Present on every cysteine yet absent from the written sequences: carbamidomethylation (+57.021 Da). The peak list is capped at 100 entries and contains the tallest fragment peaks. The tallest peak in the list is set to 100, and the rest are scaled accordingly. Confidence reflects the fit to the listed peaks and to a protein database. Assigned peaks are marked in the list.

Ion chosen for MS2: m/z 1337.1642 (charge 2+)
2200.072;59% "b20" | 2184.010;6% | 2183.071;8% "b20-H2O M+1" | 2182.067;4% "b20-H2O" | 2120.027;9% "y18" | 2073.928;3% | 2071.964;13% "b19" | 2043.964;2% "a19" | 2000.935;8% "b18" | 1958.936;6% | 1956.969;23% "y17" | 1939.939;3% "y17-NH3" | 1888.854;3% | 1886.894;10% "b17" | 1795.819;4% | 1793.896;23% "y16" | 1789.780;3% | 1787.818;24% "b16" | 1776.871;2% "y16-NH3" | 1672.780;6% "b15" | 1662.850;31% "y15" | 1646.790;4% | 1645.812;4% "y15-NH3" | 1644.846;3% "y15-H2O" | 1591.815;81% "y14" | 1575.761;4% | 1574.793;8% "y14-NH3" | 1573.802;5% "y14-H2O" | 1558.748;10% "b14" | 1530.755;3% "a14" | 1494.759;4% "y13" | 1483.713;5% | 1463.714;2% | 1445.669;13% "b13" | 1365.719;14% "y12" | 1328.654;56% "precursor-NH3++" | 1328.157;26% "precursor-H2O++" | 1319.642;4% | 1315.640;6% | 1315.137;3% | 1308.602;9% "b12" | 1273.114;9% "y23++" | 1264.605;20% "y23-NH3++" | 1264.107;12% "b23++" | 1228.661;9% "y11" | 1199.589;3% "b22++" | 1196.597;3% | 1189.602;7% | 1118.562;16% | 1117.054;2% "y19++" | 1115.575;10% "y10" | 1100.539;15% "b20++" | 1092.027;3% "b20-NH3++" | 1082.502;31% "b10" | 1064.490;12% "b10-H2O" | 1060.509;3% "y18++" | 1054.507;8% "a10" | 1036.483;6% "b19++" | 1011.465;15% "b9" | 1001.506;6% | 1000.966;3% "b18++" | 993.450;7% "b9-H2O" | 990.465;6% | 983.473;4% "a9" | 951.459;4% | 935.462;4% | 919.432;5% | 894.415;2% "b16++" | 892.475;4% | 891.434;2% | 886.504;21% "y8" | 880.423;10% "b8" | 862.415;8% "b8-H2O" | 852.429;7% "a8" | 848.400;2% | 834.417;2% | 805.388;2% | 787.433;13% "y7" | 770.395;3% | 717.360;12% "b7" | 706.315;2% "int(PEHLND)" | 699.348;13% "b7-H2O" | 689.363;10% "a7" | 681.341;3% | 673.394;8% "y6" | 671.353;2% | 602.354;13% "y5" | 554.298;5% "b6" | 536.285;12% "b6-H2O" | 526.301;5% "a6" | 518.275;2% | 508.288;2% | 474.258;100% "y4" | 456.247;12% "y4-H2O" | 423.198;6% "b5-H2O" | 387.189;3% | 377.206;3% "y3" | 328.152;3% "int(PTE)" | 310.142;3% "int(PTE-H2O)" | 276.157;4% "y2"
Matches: {"KN(-nh3)GGTLYYMAPEHLNDVNAKPTEK": 0.70}
Neutral mass: 2672.314 Da

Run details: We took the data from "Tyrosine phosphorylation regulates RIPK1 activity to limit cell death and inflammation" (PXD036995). Species of origin: Homo sapiens. The sample: strain: HEK293T; material: cells; genotype: overexpression of Flag-tagged human RIPK1; treatment: anti-Flag pull-down of Flag-RIPK1; extract: anti-Flag immunoprecipitate, in-gel tryptic digest. Protease used: trypsin. Setup: Orbitrap Fusion, HCD.